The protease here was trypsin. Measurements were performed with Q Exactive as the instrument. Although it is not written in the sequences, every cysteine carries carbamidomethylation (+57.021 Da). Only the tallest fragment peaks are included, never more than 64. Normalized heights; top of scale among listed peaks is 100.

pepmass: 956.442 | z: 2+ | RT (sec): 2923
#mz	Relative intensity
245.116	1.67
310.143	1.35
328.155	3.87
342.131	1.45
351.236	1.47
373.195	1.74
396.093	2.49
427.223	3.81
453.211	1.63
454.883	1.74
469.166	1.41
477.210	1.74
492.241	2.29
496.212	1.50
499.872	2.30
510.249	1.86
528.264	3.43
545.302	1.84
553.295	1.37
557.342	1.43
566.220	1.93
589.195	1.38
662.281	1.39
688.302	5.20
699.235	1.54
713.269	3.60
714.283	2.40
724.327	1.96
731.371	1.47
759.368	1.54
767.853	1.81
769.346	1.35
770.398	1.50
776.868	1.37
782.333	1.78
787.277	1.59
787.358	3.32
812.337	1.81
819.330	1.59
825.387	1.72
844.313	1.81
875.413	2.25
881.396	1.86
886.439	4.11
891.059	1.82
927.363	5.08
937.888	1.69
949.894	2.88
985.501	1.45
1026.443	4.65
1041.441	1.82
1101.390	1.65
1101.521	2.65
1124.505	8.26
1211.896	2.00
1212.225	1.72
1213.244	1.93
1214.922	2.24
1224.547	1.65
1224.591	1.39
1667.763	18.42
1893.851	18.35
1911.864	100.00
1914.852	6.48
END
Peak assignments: y2 +PE at 245.116, y6 at 713.269, y7 +V at 812.337, y8 +D at 927.363, y9 +V at 1026.443, y11 +VV at 1224.591, b3 +TPE at 328.155, b4 +V at 427.223, b5 +T at 528.264, b6 +C at 688.302, b7 +V at 787.358, b8 +V at 886.439, b9 +V at 985.501, b14++ at 776.868, b15 +D at 1667.763, y3-H2O at 342.131, b3-H2O at 310.143, b5-H2O at 510.249, b7-H2O at 769.346, b14-H2O++ at 767.853, b15-H2O++ at 825.387, a7 at 759.368, parent at 1911.864, internal VSHE at 453.211, internal SHED at 469.166
Top hit: TPEVTCVVVDVSHEDPE (99%)
Elemental formula: C80H126N20O32S | Theoretical neutral mass: 1910.8568 Da | Matched intensity: 64% | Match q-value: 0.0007 | Observed mass: 1910.869 Da | Peptide ends: one end was not made by the enzyme | Residues whose order the peaks leave open: T1-E3, S12-E14, P16-E17